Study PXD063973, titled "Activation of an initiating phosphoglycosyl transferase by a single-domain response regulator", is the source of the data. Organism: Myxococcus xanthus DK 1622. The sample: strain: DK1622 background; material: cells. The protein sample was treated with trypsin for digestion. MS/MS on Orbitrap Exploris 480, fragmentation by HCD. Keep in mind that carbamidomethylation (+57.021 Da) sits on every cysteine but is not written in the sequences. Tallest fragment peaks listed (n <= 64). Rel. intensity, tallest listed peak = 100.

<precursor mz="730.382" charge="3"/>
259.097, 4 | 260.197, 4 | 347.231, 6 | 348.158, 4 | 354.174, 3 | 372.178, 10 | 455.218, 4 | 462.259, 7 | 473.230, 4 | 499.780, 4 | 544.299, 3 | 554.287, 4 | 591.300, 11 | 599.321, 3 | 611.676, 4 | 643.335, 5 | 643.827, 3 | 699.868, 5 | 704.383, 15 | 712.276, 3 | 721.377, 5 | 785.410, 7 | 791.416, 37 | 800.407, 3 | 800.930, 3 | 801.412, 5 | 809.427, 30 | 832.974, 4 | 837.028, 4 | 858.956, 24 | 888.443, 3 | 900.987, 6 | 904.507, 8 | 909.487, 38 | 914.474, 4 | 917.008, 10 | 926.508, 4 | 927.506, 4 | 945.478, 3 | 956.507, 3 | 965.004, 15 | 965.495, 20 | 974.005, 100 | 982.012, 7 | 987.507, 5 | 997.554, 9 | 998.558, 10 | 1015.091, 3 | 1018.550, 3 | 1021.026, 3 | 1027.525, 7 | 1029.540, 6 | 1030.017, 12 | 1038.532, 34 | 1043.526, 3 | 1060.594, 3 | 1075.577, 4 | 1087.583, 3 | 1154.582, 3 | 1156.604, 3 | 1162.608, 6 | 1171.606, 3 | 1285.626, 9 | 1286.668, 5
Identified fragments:
260.197,y2
347.231,y3
462.259,y4
591.300,y5
704.383,y6
791.416,y7
904.507,y8
1018.550,y9
1075.577,y10
1162.608,y11
809.427,y15++
858.956,y16++
909.487,y17++
974.005,y18++
1038.532,y19++
372.178,b3
473.230,b4
785.410,b7
1027.525,b9
1171.606,b11
1285.626,b12
643.335,b12++
699.868,b13++
800.407,y15-H2O++
900.987,y17-NH3++
965.004,y18-H2O++
965.495,y18-NH3++
1029.540,y19-H2O++
1030.017,y19-NH3++
455.218,b4-H2O
554.287,b5-H2O
1154.582,b11-NH3
Sequence: LEETVGRLESGNLSLEDSLK
Reliability: secure, 99%
Next best: none
Modifications: none | Calculated mass: 2188.1223 Da | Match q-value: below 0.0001 | Protein: Exodeoxyribonuclease 7 small subunit (xseB, Q1D3G1) | Taxon: Myxococcus xanthus | Observed mass: 2188.124 Da | Stretches of unproven order: G6-R7, L8-E9, L19-K20